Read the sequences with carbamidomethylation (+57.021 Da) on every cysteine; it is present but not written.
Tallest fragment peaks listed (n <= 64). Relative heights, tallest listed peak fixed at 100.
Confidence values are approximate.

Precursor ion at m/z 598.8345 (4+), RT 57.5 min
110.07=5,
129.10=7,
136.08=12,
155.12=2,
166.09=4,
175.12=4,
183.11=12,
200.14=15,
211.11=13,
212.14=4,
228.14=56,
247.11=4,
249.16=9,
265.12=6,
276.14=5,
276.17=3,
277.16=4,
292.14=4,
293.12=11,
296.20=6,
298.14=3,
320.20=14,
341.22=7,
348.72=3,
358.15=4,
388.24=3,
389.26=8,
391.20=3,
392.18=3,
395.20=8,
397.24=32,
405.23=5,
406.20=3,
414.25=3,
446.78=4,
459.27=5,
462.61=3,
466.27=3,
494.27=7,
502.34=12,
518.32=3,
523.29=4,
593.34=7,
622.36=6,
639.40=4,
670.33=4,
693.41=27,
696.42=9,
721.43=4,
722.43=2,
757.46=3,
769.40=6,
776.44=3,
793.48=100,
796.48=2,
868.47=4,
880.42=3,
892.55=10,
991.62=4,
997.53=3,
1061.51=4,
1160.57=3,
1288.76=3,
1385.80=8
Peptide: INIYEVM(+15.99)KPPAEVVPGHLITR [99%]
Elemental formula: C109H178N28O30S
Precursor mass error: +4.4 ppm
Explained intensity: 84%
From protein: Bone morphogenetic protein 4 (BMP4, P12644)
Residues: 178-198
Taxon: Homo sapiens
Observed mass: 2391.309 Da
Order not fixed by the main ion series: I1-N2, Y4-M7, P10-E12
Ions assigned:
m/z 110.07: imm(H)
m/z 136.08: imm(Y)
m/z 175.12: y1
m/z 200.14: a2
m/z 211.11: b2-NH3
m/z 228.14: b2
m/z 247.11: int(VM(+15.99))
m/z 249.16: int(IY-CO)
m/z 265.12: int(YE-CO)
m/z 276.14: int(M(+15.99)K)
m/z 276.17: y2
m/z 277.16: int(IY)
m/z 292.14: int(PGH)
m/z 293.12: int(YE)
m/z 296.20: int(VVP)
m/z 298.14: int(PAE)
m/z 320.20: y5++
m/z 341.22: b3
m/z 348.72: y6++
m/z 388.24: y7-H2O++
m/z 389.26: y3
m/z 391.20: int(NIY)
m/z 392.18: int(YEV)
m/z 395.20: int(PPAE)
m/z 397.24: y7++
m/z 405.23: int(PGHL)
m/z 446.78: y8++
m/z 462.61: y13+++
m/z 494.27: int(PPAEV)
m/z 502.34: y4
m/z 518.32: int(PGHLI)
m/z 593.34: int(PPAEVV)
m/z 639.40: y5
m/z 693.41: y13++
m/z 696.42: y6
m/z 757.46: y14++
m/z 776.44: y7-NH3
m/z 793.48: y7
m/z 868.47: b16-H2O++
m/z 892.55: y8
m/z 991.62: y9
m/z 1288.76: y12
m/z 1385.80: y13

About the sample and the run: Species of origin: Homo sapiens. Peptides were generated by digestion with trypsin. Fragmentation was done with HCD.